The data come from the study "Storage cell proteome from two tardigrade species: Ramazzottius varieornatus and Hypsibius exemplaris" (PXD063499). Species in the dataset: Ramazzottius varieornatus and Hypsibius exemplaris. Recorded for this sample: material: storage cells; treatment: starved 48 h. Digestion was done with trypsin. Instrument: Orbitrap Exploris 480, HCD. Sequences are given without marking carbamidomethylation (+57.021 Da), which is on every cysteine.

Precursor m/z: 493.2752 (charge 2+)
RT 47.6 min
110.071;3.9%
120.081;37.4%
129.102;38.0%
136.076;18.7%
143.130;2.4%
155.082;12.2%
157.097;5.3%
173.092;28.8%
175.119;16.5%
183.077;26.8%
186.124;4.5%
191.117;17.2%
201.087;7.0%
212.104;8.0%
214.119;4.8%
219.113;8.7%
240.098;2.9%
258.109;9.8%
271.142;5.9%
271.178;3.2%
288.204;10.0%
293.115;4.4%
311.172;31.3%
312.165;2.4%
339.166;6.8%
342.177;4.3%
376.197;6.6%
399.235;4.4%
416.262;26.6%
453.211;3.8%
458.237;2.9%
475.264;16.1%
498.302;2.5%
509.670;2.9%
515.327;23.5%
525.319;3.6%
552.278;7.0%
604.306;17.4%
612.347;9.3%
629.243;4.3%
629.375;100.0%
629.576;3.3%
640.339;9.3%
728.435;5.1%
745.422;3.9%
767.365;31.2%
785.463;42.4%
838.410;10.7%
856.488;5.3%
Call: EAGVNVQLR
Confidence: very strong
Mods: none
Formula: C41H72N14O14
Calculated monoisotopic mass: 984.5352 Da
Explained intensity: 61%
Bonds covered: 8 of 8
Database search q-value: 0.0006
Taxon: Hypsibius exemplaris
Precursor neutral mass: 984.536 Da
Peak identities: 129.102: GV-CO internal, 157.097: GV internal, 173.092: a(2), 175.119: y(1), 183.077: b(2)-H2O, 186.124: VN-CO internal, 201.087: b(2), 214.119: VN internal, 240.098: b(3)-H2O, 258.109: b(3), 271.142: GVN internal, 271.178: y(2)-NH3, 288.204: y(2), 339.166: b(4)-H2O, 342.177: NVQ internal, 399.235: y(3)-NH3, 416.262: y(3), 453.211: b(5)-H2O, 498.302: y(4)-NH3, 515.327: y(4), 552.278: b(6)-H2O, 612.347: y(5)-NH3, 629.375: y(5), 728.435: y(6), 785.463: y(7), 856.488: y(8)